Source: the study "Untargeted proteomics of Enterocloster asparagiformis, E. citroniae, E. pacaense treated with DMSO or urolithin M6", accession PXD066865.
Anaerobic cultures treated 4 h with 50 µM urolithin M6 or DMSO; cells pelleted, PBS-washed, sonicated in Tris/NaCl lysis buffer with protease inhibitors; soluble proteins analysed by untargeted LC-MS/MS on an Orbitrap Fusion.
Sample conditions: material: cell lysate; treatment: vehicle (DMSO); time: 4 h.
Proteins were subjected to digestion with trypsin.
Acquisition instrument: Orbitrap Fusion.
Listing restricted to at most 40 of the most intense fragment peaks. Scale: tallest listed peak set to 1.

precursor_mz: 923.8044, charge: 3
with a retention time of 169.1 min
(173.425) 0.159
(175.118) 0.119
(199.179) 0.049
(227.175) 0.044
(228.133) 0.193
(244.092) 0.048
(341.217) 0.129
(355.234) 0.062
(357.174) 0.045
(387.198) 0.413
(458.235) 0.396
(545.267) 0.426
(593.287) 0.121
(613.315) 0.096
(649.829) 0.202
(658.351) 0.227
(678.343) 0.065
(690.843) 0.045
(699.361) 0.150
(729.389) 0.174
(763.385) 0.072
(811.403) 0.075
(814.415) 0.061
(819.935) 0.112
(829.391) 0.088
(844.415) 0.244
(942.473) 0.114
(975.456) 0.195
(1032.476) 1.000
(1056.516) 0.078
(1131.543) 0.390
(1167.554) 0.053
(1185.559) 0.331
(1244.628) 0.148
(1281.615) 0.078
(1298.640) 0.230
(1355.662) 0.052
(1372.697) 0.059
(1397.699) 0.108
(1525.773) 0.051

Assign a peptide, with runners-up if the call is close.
{"LLQEESELNEIVQLVGMDALSAPDR": "very strong"}

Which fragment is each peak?
1032.476 y(10) | 545.267 y(5) | 387.198 y(3) | 458.235 y(4) | 1131.543 y(11) | 1185.559 b(10) | 844.415 y(8) | 1298.640 b(11) | 658.351 y(6) | 975.456 y(9) | 228.133 internal LN | 729.389 y(7) | 1244.628 y(12) | 341.217 internal IVQ | 175.118 y(1) | 942.473 b(8) | 1397.699 b(12) | 613.315 b(5) | 829.391 b(7) | 1056.516 b(9) | 1281.615 b(11)-NH3 | 355.234 b(3) | 1372.697 y(13) | 1167.554 b(10)-H2O | 1355.662 y(13)-NH3 | 1525.773 b(13) | 199.179 a(2) | 244.092 internal NE | 357.174 internal ELN | 227.175 b(2)

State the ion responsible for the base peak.
The ion at m/z 1032.476 is y(10), corresponding to the last 10 residues (GMDALSAPDR), charge 1+.